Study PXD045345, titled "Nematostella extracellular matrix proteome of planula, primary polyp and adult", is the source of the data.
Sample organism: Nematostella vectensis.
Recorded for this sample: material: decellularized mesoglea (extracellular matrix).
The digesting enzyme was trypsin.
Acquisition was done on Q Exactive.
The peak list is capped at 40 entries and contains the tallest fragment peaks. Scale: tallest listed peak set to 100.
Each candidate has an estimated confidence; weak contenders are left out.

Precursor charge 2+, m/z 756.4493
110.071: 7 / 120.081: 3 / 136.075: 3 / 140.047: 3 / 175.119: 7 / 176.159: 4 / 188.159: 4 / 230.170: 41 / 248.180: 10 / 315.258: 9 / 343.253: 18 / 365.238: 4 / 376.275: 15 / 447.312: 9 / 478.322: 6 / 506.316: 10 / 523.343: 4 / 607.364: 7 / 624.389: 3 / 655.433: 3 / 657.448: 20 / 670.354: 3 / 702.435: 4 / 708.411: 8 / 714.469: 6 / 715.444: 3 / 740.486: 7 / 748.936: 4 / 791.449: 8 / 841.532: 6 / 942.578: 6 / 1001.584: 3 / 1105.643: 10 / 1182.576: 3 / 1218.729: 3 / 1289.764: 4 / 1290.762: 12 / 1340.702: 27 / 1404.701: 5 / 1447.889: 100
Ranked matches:
1. [TMT6plex]-LYTTM[Oxidation]PIAK[TMT6plex] (confident)
Formula: C64[13C]8H120N12[15N]2O18S | Calculated monoisotopic mass: 1510.8835 Da | Precursor mass error: +0.4 ppm | Explained intensity: 45% | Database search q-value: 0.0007
Matched peaks:
110.071: 7 "?" / 120.081: 3 "?" / 136.075: 3 "Imm-Y" / 140.047: 3 "?" / 175.119: 7 "?" / 176.159: 4 "?" / 188.159: 4 "?" / 230.170: 41 "intact tag" / 248.180: 10 "?" / 315.258: 9 "a1" / 343.253: 18 "b1" / 365.238: 4 "?" / 376.275: 15 "y1" / 447.312: 9 "y2" / 478.322: 6 "a2" / 506.316: 10 "b2" / 523.343: 4 "?" / 607.364: 7 "b3" / 624.389: 3 "?" / 655.433: 3 "?" / 657.448: 20 "y4" / 670.354: 3 "?" / 702.435: 4 "?" / 708.411: 8 "b4" / 714.469: 6 "?" / 715.444: 3 "?" / 740.486: 7 "y5-CH4SO" / 748.936: 4 "?" / 791.449: 8 "b5-CH4SO" / 841.532: 6 "y6-CH4SO" / 942.578: 6 "y7-CH4SO" / 1001.584: 3 "b7-CH4SO" / 1105.643: 10 "y8-CH4SO" / 1182.576: 3 "?" / 1218.729: 3 "?" / 1289.764: 4 "?" / 1290.762: 12 "?" / 1340.702: 27 "?" / 1404.701: 5 "?" / 1447.889: 100 "?"